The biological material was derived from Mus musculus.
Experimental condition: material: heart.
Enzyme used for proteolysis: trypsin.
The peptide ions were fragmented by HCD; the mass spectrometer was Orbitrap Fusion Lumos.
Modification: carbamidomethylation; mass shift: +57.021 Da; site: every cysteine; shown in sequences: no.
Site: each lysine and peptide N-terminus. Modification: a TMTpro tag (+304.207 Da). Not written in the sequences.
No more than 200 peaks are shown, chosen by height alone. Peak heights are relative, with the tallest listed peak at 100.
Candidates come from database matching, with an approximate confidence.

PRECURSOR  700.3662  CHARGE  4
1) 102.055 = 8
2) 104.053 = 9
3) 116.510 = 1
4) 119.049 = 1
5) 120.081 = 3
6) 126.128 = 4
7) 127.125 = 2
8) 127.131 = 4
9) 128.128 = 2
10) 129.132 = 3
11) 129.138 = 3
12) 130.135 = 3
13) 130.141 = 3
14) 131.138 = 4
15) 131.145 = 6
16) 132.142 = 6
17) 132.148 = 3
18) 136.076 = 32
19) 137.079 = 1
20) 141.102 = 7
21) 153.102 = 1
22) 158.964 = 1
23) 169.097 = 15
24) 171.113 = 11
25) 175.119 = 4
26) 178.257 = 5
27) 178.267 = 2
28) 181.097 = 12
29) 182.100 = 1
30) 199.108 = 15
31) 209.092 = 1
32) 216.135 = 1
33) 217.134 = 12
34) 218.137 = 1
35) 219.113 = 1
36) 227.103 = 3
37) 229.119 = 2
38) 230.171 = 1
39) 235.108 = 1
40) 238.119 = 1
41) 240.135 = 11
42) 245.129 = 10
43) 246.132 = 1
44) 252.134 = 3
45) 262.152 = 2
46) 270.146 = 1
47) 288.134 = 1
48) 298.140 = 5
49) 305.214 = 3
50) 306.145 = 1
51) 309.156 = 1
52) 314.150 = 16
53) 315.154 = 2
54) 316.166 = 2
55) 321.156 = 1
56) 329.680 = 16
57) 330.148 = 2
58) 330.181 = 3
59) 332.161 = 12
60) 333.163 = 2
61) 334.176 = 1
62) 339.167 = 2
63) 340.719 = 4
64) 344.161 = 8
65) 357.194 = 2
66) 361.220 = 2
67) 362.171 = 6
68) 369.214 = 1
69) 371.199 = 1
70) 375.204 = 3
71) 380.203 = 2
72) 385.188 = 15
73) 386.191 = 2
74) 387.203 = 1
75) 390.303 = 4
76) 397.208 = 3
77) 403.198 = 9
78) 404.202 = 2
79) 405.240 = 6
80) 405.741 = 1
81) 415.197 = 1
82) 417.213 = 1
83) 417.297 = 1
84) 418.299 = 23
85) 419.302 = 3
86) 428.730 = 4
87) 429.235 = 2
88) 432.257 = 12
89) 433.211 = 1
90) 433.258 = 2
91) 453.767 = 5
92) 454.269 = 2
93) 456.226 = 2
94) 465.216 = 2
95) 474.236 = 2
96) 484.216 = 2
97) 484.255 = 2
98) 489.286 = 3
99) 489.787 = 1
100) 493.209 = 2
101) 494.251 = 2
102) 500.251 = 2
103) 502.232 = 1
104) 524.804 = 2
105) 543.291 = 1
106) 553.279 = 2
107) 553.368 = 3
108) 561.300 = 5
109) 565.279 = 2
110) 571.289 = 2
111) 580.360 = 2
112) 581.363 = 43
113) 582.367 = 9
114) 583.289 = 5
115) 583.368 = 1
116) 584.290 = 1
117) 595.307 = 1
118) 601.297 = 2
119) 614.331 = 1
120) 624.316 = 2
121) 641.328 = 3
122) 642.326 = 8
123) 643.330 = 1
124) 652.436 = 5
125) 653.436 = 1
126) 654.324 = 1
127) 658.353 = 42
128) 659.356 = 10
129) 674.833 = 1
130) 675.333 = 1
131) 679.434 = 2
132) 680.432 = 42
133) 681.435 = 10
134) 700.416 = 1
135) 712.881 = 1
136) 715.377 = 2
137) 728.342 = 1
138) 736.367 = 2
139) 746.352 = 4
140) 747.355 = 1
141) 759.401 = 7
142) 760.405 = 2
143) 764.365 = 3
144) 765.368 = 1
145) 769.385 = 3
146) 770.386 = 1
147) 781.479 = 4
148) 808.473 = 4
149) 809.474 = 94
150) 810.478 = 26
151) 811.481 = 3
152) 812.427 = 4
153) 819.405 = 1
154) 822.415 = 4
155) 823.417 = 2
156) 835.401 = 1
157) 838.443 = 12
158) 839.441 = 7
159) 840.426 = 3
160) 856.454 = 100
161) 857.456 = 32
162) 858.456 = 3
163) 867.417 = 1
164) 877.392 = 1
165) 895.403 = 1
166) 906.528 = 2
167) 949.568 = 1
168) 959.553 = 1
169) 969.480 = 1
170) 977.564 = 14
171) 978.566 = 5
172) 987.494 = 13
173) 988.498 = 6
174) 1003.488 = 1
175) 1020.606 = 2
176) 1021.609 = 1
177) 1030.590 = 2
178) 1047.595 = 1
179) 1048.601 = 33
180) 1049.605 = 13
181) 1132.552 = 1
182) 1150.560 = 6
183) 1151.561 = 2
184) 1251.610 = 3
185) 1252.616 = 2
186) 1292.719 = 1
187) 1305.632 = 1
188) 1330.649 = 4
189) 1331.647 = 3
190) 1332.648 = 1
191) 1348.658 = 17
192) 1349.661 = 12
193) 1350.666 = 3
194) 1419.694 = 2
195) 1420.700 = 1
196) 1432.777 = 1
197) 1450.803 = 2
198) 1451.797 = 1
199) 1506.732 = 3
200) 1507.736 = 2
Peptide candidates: {"LYVEPAAPFSAPTYMPTPEAVSR": 0.99}
PTMs: only the fixed ones
Mass error: +1.3 ppm
Cleavages seen: 21 of 22
Neutral mass: 2797.436 Da
Peak assignments: 102.055 imm. E | 104.053 imm. M | 120.081 imm. F | 126.128 tag reporter | 127.125 tag reporter | 127.131 tag reporter | 128.128 tag reporter | 129.132 tag reporter | 129.138 tag reporter | 130.135 tag reporter | 130.141 tag reporter | 131.138 tag reporter | 131.145 tag reporter | 132.142 tag reporter | 132.148 tag reporter | 136.076 imm. Y | 137.079 imm. Y iso1 | 141.102 int. PA-CO | 169.097 int. PA | 171.113 int. AV | 175.119 y1+ | 181.097 int. PT-H2O | 182.100 int. PT-H2O iso1 | 199.108 int. PT | 209.092 int. EP-H2O | 217.134 int. PF-CO | 218.137 int. PF-CO iso1 | 227.103 int. EP | 229.119 int. VE | 235.108 int. FS | 240.135 int. PAA | 245.129 int. PF | 246.132 int. PF iso1 | 252.134 int. APT-H2O | 262.152 y2+ | 270.146 int. APT | 288.134 int. FSA-H2O | 298.140 int. EPA | 305.214 cleaved tag | 306.145 int. FSA | 314.150 int. PFS-H2O | 315.154 int. PFS-H2O iso1 | 316.166 int. APF | 329.680 y6++ | 330.148 int. MPT | 330.181 y6++ iso1 | 332.161 int. PFS | 333.163 int. PFS iso1 | 344.161 int. PTY-H2O | 361.220 y3+ | 362.171 int. PTY | 371.199 y7-H2O++ | 380.203 y7++ | 387.203 int. AAPF | 390.303 a1+ | 397.208 int. VEPA | 403.198 int. APFS | 404.202 int. APFS iso1 | 418.299 b1+ | 419.302 b1+ iso1 | 428.730 y8++ | 429.235 y8++ iso1 | 432.257 y4+ | 433.211 int. APTY | 433.258 y4+ iso1 | 484.255 int. PAAPF | 493.209 int. PTYM | 494.251 y9++ | 500.251 int. PFSAP | 543.291 y5-H2O+ | 553.368 a2+ | 561.300 y5+ | 571.289 int. PAAPFS | 581.363 b2+ | 582.367 b2+ iso1 | 583.368 b2+ iso2 | 595.307 int. PTPEAV | 601.297 int. PFSAPT | 641.328 y6-NH3+ | 652.436 a3+ | 653.436 a3+ iso1 | 658.353 y6+ | 659.356 y6+ iso1 | 674.833 y12++ | 675.333 y12++ iso1 | 680.432 b3+ | 681.435 b3+ iso1 | 759.401 y7+ | 760.405 y7+ iso1 | 781.479 a4+ | 809.474 b4+ | 810.478 b4+ iso1 | 811.481 b4+ iso2 | 838.443 y8-H2O+ | 839.441 y8-H2O+ iso1 | 856.454 y8+ | 857.456 y8+ iso1 | 858.456 y8+ iso2 | 867.417 y16-NH3++ | 906.528 b5+ | 949.568 a6+ | 959.553 b6-H2O+ | 969.480 y9-H2O+ | 977.564 b6+ | 978.566 b6+ iso1 | 987.494 y9+ | 988.498 y9+ iso1 | 1020.606 a7+ | 1021.609 a7+ iso1 | 1030.590 b7-H2O+ | 1048.601 b7+ | 1049.605 b7+ iso1 | 1132.552 y10-H2O+ | 1150.560 y10+ | 1151.561 y10+ iso1 | 1251.610 y11+ | 1252.616 y11+ iso1 | 1292.719 b9+ | 1330.649 y12-H2O+ | 1331.647 y12-H2O+ iso1 | 1332.648 y12-H2O+ iso2 | 1348.658 y12+ | 1349.661 y12+ iso1 | 1350.666 y12+ iso2 | 1419.694 y13+ | 1420.700 y13+ iso1 | 1432.777 b11-H2O+ | 1450.803 b11+ | 1451.797 b11+ iso1 | 1506.732 y14+ | 1507.736 y14+ iso1